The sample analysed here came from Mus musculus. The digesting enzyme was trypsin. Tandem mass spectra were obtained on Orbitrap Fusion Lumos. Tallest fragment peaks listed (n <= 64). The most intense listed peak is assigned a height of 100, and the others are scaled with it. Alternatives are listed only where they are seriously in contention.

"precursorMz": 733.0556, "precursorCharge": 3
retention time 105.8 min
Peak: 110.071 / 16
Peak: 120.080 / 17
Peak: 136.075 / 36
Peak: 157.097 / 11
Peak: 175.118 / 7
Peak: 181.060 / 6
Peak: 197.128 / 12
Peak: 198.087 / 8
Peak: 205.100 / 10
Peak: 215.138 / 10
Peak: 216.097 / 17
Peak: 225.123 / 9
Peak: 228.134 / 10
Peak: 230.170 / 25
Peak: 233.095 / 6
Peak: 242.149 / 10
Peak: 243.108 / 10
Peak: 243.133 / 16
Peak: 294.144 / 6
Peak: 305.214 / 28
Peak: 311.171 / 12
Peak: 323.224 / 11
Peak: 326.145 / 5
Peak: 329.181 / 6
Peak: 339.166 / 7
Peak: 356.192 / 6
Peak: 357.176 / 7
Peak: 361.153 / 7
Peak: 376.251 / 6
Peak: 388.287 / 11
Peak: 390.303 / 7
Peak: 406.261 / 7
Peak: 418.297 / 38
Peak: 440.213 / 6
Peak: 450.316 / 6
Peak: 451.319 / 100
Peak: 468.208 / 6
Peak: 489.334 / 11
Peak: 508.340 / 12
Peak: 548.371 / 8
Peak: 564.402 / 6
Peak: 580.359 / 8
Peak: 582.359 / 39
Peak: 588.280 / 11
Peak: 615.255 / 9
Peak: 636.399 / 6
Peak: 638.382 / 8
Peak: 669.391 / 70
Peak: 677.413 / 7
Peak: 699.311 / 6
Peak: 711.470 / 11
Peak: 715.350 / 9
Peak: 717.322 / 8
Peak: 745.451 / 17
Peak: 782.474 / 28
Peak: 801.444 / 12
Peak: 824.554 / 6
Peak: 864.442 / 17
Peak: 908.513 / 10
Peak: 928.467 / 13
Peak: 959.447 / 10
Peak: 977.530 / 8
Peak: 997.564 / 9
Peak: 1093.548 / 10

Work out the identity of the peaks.
y1: 451.32
y2: 582.36
y3: 669.39
y4: 782.47
y6: 997.56
b2: 233.10
b3: 361.15
b5: 588.28
b6: 717.32
b8: 959.45
b6-H2O: 699.31
a2: 205.10
LQS-H2O internal: 311.17
LQS internal: 329.18
NLE-H2O internal: 339.17
QNL internal: 356.19
NLE internal: 357.18
whole tag: 305.21

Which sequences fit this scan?
TMQNLEIELQSQLSMK[+304.2071]
Match probability: 99%

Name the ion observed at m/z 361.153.
That peak, m/z 361.153, is b3: the first 3 residues (TMQ), charge 1+.

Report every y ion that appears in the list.
y1, y2, y3, y4 and y6.